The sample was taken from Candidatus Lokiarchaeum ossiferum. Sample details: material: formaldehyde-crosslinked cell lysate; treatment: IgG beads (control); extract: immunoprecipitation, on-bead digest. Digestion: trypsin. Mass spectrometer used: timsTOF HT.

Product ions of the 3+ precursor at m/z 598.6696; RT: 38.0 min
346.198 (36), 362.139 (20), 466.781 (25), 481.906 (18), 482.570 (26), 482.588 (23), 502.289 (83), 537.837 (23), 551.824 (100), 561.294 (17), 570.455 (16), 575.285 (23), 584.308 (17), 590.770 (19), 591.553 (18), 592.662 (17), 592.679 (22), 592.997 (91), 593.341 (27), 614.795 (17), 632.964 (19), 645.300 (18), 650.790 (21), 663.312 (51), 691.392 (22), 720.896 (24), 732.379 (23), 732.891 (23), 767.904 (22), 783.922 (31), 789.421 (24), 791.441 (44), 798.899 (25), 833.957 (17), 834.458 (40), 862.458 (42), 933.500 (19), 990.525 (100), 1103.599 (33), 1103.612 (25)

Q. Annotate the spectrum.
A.
346.198,b6 2+
362.139,internal MTE
502.289,b10 2+
551.824,b11 2+
592.662,p-H2O 3+
592.997,p-NH3 3+
691.392,b6
732.379,b14 2+
767.904,b15 2+
783.922,y15 2+
791.441,y7
862.458,y8
933.500,y9
990.525,y10
1103.612,y11

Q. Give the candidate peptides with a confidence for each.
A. KVQTPHLGAAVMTEAIK
Confidence in the match: secure, 99%

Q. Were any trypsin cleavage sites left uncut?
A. 1, on the C-terminal side of K1.